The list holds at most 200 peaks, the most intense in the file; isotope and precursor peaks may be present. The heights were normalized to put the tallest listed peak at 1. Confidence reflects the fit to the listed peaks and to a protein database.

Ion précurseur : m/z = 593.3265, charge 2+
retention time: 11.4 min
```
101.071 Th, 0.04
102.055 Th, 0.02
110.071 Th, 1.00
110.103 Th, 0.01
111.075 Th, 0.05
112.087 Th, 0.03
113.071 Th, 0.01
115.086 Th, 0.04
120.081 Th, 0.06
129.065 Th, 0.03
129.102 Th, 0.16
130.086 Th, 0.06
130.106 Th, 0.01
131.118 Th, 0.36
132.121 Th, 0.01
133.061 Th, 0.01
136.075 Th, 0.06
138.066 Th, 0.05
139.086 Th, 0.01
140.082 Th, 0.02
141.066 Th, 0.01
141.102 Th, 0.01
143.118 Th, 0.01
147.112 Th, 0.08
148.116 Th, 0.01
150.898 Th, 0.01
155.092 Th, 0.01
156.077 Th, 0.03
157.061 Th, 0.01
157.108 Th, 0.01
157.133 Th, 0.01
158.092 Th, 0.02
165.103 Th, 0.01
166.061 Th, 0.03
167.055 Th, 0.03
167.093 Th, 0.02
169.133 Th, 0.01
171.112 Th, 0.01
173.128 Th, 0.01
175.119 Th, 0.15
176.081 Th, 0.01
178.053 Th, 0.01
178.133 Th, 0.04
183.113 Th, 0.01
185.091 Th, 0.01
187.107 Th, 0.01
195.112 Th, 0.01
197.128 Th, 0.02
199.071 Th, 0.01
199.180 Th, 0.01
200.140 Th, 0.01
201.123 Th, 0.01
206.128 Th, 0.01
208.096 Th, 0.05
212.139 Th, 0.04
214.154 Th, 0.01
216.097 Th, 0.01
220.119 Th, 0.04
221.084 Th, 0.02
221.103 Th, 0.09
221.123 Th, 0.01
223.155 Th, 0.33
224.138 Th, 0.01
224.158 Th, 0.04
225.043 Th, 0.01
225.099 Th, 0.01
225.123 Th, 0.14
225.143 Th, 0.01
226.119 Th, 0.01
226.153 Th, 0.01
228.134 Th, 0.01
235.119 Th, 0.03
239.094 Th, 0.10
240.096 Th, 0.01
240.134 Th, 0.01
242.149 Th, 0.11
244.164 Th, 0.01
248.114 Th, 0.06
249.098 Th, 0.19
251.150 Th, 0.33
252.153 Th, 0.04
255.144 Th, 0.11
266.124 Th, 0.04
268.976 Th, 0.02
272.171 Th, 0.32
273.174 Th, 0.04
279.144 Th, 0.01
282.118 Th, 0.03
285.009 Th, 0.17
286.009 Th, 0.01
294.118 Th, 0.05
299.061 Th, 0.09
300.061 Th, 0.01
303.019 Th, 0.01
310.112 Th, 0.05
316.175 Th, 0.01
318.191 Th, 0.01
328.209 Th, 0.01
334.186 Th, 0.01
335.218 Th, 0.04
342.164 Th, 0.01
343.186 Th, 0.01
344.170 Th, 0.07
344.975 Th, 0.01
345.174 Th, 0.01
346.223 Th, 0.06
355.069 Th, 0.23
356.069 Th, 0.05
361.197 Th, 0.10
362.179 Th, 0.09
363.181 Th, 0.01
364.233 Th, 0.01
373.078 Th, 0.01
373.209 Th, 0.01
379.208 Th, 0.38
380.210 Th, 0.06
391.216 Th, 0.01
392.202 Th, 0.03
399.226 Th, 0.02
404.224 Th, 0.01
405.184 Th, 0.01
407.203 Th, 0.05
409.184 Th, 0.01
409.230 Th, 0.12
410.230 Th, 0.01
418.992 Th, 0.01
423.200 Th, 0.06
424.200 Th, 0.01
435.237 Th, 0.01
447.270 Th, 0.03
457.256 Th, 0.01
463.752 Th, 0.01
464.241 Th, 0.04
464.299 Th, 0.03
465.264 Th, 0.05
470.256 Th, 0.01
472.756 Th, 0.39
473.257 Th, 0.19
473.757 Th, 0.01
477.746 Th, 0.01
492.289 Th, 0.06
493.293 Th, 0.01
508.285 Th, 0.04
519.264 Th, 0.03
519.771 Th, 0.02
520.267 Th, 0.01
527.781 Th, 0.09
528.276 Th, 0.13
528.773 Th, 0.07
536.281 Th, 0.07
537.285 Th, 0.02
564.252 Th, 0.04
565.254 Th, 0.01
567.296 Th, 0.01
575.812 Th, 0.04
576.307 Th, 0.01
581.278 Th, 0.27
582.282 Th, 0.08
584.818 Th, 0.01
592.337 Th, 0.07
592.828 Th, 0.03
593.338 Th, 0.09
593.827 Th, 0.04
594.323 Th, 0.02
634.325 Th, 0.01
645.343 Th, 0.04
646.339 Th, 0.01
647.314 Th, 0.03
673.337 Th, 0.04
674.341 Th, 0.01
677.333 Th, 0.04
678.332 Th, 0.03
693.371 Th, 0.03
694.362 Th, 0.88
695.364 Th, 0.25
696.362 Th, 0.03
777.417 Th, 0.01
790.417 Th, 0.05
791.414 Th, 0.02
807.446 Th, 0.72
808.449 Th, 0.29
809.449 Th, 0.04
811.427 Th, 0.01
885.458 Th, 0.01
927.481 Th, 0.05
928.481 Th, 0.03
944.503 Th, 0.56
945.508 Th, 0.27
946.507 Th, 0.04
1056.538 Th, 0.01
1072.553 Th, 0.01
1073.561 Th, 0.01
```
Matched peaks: 110.071 = H immonium; 694.362 = y5; 807.446 = y6; 944.503 = y7; 472.756 = y7++; 379.208 = b3; 251.150 = internal HL; 223.155 = internal HL-CO; 272.171 = y2; 808.449 = y6 M+1; 581.278 = y4; 945.508 = y7 M+1; 695.364 = y5 M+1; 473.257 = y7++ M+1; 175.119 = y1; 225.123 = b2-NH3; 528.276 = y8-NH3++; 409.230 = y3; 255.144 = y2-NH3; 242.149 = b2; 361.197 = b3-H2O; 362.179 = b3-NH3; 527.781 = y8-H2O++; 582.282 = y4 M+1; 528.773 = y8-NH3++ M+1; 536.281 = internal HLLD(+57.02); 380.210 = b3 M+1; 423.200 = internal LD(+57.02)H; 492.289 = b4; 927.481 = y7-NH3; 310.112 = internal D(+57.02)H; 111.075 = H immonium M+1; 790.417 = y6-NH3; 677.333 = y5-NH3; 564.252 = y4-NH3; 464.241 = y7-NH3++; 946.507 = y7 M+2; 101.071 = Q immonium; 809.449 = y6 M+2; 266.124 = internal QH; 273.174 = y2 M+1; 252.153 = internal HL M+1; 224.158 = internal HL-CO M+1; 282.118 = internal D(+57.02)H-CO; 678.332 = y5-NH3 M+1; 696.362 = y5 M+2; 464.299 = a4; 392.202 = y3-NH3; 112.087 = R-NH3 immonium; 928.481 = y7-NH3 M+1; 235.119 = internal HP; 158.092 = y1-NH3; 537.285 = internal HLLD(+57.02) M+1; 791.414 = y6-NH3 M+1; 493.293 = b4 M+1; 565.254 = y4-NH3 M+1; 364.233 = internal HLL; 214.154 = a2; 363.181 = b3-NH3 M+1; 424.200 = internal LD(+57.02)H M+1; 1072.553 = y8; 473.757 = y7++ M+2; 157.108 = y1-H2O; 584.818 = parent-NH3++; 404.224 = y6++; 1073.561 = y8 M+1; 777.417 = b6; 410.230 = y3 M+1; 463.752 = y7-H2O++; 224.138 = b2-H2O; 391.216 = y3-H2O
Best hit: LQHLLD(+57.02)HPR
Assignment confidence: 0.90
Molecular formula: C52H84N18O14
Calculated monoisotopic mass: 1184.6414 Da
Precursor mass error: -2.5 ppm
Intensity explained: 69%
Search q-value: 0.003
Taxon: Mus musculus
Residues the ladder does not order: none

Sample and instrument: Species of origin: Mus musculus. Digestion enzyme: trypsin. Acquired on Q Exactive HF with HCD.